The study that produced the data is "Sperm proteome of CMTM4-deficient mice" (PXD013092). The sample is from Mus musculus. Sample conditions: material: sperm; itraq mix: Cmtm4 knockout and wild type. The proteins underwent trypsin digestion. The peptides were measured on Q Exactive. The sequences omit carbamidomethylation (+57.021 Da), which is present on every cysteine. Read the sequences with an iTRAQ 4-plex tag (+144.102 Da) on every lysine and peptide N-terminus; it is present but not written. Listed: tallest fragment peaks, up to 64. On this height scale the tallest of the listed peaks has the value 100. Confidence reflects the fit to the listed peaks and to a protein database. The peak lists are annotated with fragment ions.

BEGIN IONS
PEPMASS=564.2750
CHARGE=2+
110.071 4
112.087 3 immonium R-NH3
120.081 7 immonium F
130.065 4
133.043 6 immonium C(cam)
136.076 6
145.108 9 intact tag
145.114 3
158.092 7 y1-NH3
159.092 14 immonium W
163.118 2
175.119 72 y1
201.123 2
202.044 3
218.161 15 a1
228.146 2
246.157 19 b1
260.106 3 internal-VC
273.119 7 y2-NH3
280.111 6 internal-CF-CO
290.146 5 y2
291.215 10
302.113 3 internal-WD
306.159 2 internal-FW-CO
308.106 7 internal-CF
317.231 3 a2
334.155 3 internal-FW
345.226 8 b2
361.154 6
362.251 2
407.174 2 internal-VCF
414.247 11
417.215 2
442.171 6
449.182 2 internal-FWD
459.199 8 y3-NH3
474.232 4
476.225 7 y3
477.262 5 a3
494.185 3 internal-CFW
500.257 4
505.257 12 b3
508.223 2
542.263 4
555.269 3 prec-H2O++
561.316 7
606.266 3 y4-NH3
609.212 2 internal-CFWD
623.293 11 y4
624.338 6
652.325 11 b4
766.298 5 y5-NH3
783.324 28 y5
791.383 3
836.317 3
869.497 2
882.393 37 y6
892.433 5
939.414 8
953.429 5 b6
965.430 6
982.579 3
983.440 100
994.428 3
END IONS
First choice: TVCFWDR (0.99)
Theoretical neutral mass: 1126.5351 Da; Matched intensity: 61%; Bonds covered: 6 of 6; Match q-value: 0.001; Source protein: Myeloid-associated differentiation marker (Myadm, O35682); Protein positions: 284-290; Taxon: Mus musculus; Precursor neutral mass: 1126.535 Da; Order taken from the database: none